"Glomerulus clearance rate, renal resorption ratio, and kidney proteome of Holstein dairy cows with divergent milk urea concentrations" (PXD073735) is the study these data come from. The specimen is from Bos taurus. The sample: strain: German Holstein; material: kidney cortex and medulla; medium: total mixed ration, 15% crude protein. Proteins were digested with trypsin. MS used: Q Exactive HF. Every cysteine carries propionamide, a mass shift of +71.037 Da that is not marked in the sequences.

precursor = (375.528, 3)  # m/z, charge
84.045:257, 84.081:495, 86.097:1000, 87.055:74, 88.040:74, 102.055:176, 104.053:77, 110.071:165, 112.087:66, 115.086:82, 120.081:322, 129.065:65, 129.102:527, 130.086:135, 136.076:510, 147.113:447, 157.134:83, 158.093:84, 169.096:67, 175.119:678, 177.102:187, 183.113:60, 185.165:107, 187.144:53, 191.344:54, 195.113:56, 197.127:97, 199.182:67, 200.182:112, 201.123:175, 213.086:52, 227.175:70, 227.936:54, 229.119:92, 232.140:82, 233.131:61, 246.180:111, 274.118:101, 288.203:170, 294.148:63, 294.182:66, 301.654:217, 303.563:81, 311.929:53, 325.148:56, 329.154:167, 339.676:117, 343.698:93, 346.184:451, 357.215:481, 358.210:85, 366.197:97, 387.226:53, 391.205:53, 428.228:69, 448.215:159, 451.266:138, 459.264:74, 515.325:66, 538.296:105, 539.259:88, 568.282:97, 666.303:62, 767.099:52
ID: KSDANASYLR 0.90
Calculated monoisotopic mass: 1123.5622 Da | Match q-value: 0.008 | Precursor neutral mass: 1123.562 Da | Order not shown by the fragments: K1-A6
Assignments:
- immonium K-NH3, 84.081
- immonium L/I, 86.097
- immonium N, 87.055
- immonium D, 88.040
- immonium R-NH3, 112.087
- immonium Y, 136.076
- y1-NH3, 158.093
- y1, 175.119
- y2, 288.203
- y3, 451.266
- y4, 538.296